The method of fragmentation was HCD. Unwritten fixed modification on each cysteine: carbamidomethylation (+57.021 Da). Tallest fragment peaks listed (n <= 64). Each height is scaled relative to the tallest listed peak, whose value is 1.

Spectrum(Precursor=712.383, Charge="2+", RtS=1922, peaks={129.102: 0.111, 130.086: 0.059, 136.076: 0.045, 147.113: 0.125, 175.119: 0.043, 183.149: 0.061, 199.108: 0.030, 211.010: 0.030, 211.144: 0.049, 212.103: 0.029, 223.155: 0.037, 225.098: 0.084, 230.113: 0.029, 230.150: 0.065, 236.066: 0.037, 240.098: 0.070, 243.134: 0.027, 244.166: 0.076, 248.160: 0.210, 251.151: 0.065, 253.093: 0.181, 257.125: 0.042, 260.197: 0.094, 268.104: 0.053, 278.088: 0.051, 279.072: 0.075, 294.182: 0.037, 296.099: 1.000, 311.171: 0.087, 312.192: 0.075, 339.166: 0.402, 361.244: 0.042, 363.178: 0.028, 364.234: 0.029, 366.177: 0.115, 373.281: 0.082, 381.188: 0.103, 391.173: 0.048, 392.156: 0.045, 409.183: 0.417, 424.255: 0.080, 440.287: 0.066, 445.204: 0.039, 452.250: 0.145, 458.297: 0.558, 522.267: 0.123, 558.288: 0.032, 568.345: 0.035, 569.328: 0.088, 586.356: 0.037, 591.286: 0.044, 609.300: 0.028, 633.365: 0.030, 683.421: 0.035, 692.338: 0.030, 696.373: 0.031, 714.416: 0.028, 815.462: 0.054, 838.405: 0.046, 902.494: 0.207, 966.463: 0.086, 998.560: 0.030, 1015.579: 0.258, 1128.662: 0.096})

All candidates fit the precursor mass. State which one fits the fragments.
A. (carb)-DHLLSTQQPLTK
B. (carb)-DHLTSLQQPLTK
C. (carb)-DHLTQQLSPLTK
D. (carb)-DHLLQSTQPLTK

Candidate A. Compare the matched b and y ions: 17 for A, 13 for B, 10 for C and 14 for D.

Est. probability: 0.99
What each peak is: 296.099 b2; 458.297 y4; 409.183 b3; 1015.579 y9; 248.160 y2; 902.494 y8; 147.113 y1; 522.267 b4; 129.102 y1-H2O; 381.188 a3; 1128.662 y10; 569.328 y5-NH3; 966.463 b8; 312.192 internal PLT; 440.287 y4-H2O; 251.151 internal HL; 230.150 y2-H2O; 183.149 internal PL-CO; 130.086 y1-NH3; 815.462 y7; 268.104 a2; 278.088 b2-H2O; 211.144 internal PL; 391.173 b3-H2O; 838.405 b7; 591.286 b5-H2O; 257.125 internal QQ; 361.244 y3; 445.204 internal STQQ; 586.356 y5; 294.182 internal PLT-H2O; 223.155 internal HL-CO; 568.345 y5-H2O; 633.365 y11^2; 998.560 y9-NH3; 692.338 b6-H2O; 364.234 internal HLL; 212.103 internal TQ-H2O; 230.113 internal TQ; 609.300 b5; 714.416 y6